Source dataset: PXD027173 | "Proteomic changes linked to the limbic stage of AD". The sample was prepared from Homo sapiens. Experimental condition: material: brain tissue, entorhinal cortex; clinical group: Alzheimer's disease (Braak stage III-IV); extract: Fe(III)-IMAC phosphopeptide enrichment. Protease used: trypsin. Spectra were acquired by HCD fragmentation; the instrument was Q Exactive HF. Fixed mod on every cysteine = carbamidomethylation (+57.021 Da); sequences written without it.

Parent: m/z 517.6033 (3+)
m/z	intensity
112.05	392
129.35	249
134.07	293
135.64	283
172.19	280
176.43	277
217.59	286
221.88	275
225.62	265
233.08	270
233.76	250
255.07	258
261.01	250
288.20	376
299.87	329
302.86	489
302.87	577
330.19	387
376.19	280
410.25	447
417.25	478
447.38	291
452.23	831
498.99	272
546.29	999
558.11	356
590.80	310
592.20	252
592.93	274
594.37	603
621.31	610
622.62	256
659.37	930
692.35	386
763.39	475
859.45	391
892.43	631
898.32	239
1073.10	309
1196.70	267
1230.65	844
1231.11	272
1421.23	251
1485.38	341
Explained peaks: 288.20 [y2] | 417.25 [y3] | 546.29 [y4] | 659.37 [y5] | 330.19 [y5++] | 859.45 [y7] | 621.31 [b5] | 692.35 [b6] | 763.39 [b7] | 892.43 [b8] | 410.25 [b4-H3PO4] | 594.37 [b6-H3PO4]
Likeliest peptide: RAS(+79.97)LLAAELEELR
Chance of being right: 0.99
Chemical formula: C63H112N19O24P
Calculated monoisotopic mass: 1549.7865 Da
Error: +1.0 ppm
Bond coverage: 7 of 12
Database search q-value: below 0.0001
Protein match: Myosin-7B (MYH7B, A7E2Y1)
Protein positions: 1726-1738